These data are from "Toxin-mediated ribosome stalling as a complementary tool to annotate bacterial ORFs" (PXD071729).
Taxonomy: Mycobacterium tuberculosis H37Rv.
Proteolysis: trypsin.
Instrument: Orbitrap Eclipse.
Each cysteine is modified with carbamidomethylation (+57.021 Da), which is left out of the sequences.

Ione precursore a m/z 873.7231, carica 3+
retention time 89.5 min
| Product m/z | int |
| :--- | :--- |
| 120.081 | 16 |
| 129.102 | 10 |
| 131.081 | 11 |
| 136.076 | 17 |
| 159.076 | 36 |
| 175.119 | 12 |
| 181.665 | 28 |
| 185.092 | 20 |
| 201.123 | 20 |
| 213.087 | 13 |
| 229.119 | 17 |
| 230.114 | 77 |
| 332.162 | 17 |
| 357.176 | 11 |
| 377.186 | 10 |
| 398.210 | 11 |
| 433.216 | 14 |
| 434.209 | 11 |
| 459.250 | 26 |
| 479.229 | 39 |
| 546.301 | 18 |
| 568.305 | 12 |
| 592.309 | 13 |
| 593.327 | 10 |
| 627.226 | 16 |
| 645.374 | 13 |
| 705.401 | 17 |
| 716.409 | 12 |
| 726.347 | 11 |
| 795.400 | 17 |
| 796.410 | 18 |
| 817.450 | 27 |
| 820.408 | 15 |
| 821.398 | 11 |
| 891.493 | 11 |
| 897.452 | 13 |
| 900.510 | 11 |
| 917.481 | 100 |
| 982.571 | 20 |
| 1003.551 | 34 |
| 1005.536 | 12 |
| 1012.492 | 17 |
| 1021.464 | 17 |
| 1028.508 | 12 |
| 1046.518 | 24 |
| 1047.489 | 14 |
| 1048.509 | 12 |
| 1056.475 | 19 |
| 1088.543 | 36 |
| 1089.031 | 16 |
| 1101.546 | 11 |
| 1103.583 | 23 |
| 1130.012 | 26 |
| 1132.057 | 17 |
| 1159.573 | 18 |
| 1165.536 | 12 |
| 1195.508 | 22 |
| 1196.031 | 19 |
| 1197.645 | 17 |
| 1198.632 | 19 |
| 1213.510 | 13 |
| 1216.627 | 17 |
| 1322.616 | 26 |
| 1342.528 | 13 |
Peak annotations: {"479.229": "y4", "592.309": "y5", "705.401": "y6", "820.408": "y7", "917.481": "y8", "459.250": "y8^2", "1046.518": "y9", "1216.627": "y11", "1056.475": "y19^2", "1130.012": "y20^2", "1195.508": "y21^2", "159.076": "b2", "230.114": "b3", "129.102": "y1-H2O", "201.123": "y2-NH3", "1028.508": "y9-H2O", "1198.632": "y11-H2O", "131.081": "a2", "185.092": "int. PD-CO", "213.087": "int. PD", "229.119": "int. DL", "120.081": "imm F"}
Peptide: TGAMFACEHEGPDGLEPDLICTAK (prob. 90%)
Modifications: only the fixed ones | Molecular formula: C110H171N29O39S3 | Monoisotopic mass: 2618.1451 Da | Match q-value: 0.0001 | Source protein: 4-aminobutyrate aminotransferase (gabT, P9WQ79) | Protein positions: 271-294